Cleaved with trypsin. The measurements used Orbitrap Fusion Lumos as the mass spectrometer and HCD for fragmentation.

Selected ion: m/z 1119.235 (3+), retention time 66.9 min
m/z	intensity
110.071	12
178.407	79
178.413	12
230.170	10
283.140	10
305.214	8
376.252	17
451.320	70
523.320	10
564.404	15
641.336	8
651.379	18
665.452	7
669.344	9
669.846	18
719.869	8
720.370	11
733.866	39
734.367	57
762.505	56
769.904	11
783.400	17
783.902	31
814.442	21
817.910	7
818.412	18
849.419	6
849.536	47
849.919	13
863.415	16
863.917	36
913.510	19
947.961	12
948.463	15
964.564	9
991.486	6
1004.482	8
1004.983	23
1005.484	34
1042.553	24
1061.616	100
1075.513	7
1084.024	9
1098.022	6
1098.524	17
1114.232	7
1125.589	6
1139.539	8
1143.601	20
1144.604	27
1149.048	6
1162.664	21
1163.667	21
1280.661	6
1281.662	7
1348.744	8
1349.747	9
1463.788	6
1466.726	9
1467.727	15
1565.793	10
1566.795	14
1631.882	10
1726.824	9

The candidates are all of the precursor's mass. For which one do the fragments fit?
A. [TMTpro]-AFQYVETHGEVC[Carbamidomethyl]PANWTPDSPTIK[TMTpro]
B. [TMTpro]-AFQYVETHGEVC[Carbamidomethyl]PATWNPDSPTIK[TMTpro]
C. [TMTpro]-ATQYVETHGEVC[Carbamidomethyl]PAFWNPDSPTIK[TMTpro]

A fits best.

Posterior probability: 0.99
Annotated peaks:
1061.616,y7
451.320,y1
734.367,b10++ 13C
762.505,y4
849.536,y5
733.866,b10++
783.902,b11++ 13C
1144.604,b7 13C
1042.553,b6
1163.667,y8 13C
1162.664,y8
814.442,b4
1143.601,b7
913.510,b5
651.379,b3
376.252,b1
783.400,b11++
863.415,b12++
564.404,y2
1467.727,b10 13C
1566.795,b11 13C
110.071,H immonium
283.140,PAN internal
1565.793,b11
523.320,b2
669.344,b9++
1466.726,b10
1349.747,y9 13C
964.564,y6
1139.539,b17-NH3++
1004.482,b15++
305.214,whole tag
1348.744,y9
1281.662,b8 13C
665.452,y3
1280.661,b8
1125.589,b7-H2O